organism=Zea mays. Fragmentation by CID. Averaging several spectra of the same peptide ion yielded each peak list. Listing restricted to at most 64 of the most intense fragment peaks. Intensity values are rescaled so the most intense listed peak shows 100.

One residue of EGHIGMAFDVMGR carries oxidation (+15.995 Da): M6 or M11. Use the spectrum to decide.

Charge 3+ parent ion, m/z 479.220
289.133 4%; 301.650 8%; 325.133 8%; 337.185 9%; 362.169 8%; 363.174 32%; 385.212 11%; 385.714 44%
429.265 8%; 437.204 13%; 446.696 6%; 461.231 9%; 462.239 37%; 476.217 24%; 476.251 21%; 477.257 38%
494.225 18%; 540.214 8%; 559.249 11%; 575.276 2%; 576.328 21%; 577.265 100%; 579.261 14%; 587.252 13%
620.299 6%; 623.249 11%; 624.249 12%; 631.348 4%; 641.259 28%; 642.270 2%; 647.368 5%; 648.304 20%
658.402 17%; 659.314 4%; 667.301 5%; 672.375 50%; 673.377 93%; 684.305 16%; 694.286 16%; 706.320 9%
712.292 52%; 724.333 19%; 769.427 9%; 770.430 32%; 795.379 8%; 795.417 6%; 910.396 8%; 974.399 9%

With the modification at M6, the peptide reads EGHIGM[+15.9949]AFDVMGR. On the basis of y4 at 462.239, y5 at 577.265 and b7 at 712.292, the site that fits is M6, not M11.

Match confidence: 0.99
Fragment matches: 363.174: y3; 462.239: y4; 577.265: y5; 289.133: y5^2+; 724.333: y6; 795.379: y7; 437.204: b4; 494.225: b5; 641.259: b6; 712.292: b7; 974.399: b9; 559.249: y5-18; 706.320: y6-18; 476.217: b5-18; 623.249: b6-18; 648.304: b7-64; 694.286: b7-18; 910.396: b9-64; 684.305: a7; 362.169: int. FDV; 642.270: b6 13C